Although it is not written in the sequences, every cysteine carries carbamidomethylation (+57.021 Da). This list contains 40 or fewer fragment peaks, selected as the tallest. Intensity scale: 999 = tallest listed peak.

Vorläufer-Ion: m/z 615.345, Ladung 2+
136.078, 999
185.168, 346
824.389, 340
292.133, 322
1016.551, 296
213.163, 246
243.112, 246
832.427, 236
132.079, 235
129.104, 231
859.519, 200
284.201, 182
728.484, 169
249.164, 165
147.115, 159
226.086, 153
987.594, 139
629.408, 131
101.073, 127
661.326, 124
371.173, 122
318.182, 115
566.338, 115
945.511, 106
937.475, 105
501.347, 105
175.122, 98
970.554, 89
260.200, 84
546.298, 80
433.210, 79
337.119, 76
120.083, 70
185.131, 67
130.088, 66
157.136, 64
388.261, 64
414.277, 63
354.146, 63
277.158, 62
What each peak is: {"y1 +K": 147.115, "y2 +I": 260.200, "y3 +Q": 388.261, "y4 +L": 501.347, "y5 +Q": 629.408, "y6 +V": 728.484, "y7 +M": 859.519, "b2 +NQ": 243.112, "b3 +Q": 371.173, "y1-H2O": 129.104, "y1-NH3": 130.088, "y8-NH3": 970.554, "b2-NH3": 226.086, "b3-NH3": 354.146, "imm. Q": 101.073}
Proposed sequence: NQQMVQLQIK (almost certain)
Modified residues: none | Elemental formula: C52H92N16O16S | Monoisotopic mass: 1228.6598 Da | Matched intensity: 30% | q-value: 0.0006 | Protein match: Single-stranded-DNA-specific exonuclease RecJ (recJ, A0A291KE20) | Location: 551-560 | Protein's organism: Brochothrix thermosphacta | Observed mass: 1228.675 Da
Likely interfering peptide: GAYLYDIDGNK (2+, m/z 614.81): b3 292.133, y3 318.182, y4 433.210, y5 546.298, y6 661.326, y7 824.389, y8 937.475

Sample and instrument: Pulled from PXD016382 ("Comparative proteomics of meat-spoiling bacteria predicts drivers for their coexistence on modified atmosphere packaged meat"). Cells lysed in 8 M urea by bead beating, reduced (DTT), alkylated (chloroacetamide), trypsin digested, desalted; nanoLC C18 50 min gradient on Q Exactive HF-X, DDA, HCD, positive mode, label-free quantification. Sample details: material: bacterial cells; medium: meat simulation medium; time: exponential growth phase. Digestion was done with trypsin. Spectra were acquired by HCD fragmentation; the instrument was Q Exactive HF-X.